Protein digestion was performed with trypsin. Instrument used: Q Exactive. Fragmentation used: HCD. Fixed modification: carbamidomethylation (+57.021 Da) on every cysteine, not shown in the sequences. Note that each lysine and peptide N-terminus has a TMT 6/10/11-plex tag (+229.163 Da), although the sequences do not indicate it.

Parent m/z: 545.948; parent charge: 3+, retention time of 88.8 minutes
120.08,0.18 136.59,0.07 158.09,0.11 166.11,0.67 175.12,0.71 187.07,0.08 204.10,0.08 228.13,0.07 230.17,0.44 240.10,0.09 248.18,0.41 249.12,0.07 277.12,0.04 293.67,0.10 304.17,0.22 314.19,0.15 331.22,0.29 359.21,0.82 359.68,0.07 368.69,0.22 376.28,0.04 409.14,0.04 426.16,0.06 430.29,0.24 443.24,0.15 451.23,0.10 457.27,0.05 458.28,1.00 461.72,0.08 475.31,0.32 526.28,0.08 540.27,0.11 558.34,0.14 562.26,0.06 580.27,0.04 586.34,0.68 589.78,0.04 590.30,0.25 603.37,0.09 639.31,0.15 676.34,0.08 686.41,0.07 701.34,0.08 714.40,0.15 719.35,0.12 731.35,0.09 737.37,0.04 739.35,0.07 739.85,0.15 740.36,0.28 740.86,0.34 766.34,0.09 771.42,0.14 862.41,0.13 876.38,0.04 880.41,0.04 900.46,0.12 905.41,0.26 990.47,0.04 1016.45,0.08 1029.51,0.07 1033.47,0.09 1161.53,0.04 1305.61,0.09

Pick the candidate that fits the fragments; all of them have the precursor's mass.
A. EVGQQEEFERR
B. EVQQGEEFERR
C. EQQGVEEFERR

Choice B (EVQQGEEFERR).

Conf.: 99%
Assignments: 120.08 (imm. F), 158.09 (y1-NH3), 166.11 (y2 2+), 175.12 (y1), 187.07 (internal-GE), 228.13 (internal-VQ), 230.17 (cleaved tag), 249.12 (internal-EF-CO), 277.12 (internal-EF), 304.17 (y4 2+), 314.19 (y2-NH3), 331.22 (y2), 359.21 (b1), 359.68 (y5-H2O 2+), 368.69 (y5 2+), 430.29 (a2), 443.24 (y3-NH3), 458.28 (b2), 461.72 (y7 2+), 540.27 (parent-NH3 3+), 558.34 (a3), 562.26 (internal-EFER), 586.34 (b3), 589.78 (y9 2+), 590.30 (y4-NH3), 639.31 (y10 2+), 686.41 (a4), 714.40 (b4), 719.35 (y5-NH3), 771.42 (b5), 900.46 (b6), 905.41 (y7-NH3), 1029.51 (b7), 1033.47 (y8-NH3), 1161.53 (y9-NH3), 1305.61 (b9)